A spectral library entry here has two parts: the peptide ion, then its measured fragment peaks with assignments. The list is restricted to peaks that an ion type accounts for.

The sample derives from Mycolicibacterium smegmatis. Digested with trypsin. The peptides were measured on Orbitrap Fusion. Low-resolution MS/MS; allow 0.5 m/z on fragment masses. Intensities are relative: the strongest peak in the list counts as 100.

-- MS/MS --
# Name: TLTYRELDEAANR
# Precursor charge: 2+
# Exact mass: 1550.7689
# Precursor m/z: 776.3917
peak_mz    Rel. Int.  Ion
157.07     37         y1-H2O
175.19     100        y1
187.16     65         a2
197.15     36         b2-H2O
215.11     42         b2
338.43     25         y6++
431.26     29         y4
450.34     22         y8-H2O++
542.30     24         y5-H2O
560.31     63         y5
675.34     31         y6
767.35     70         precursor-H2O++
788.36     33         y7
917.26     27         y8
992.61     80         b8
Reliability: 99%

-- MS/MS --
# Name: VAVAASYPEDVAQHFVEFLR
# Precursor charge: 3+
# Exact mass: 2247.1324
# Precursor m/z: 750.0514
peak_mz    Rel. Int.  Ion
136.13     28         imm(Y)
143.09     43         a2
171.10     73         b2
175.10     11         y1
242.15     34         a3
270.18     33         b3
313.24     25         a4
341.21     13         b4
435.27     9          y3
474.27     10         y7++
564.34     9          y4
623.40     7          y10++
663.40     13         y5
680.72     9          y11++
745.64     8          y12++
794.20     100        y13++
810.43     22         y6
811.49     12         y6 isotope
919.24     8          y15++
947.57     37         y7
948.52     21         y7 isotope
954.92     11         y16++
1075.62    19         y8
1076.56    11         y8 isotope
1146.65    22         y9
1245.76    7          y10
1246.73    6          y10 isotope
Reliability: 99%

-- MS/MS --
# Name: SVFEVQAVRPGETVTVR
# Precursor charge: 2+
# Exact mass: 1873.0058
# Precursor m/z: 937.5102
peak_mz    Rel. Int.  Ion
120.20     19         imm(F)
159.13     29         a2
175.07     100        y1
187.00     18         b2
334.21     14         b3
445.26     17         b4-H2O
463.27     34         b4
474.38     13         y4
562.22     15         b5
575.31     42         y5
673.37     16         b6-NH3
706.50     72         y13++
858.51     74         y8
859.45     23         y8 isotope
928.77     70         precursor-H2O++
1016.64    28         b9
1167.71    38         y11-NH3
1295.73    29         y12-NH3
1296.84    14         y12-NH3 isotope
1299.73    32         b12
Reliability: 99%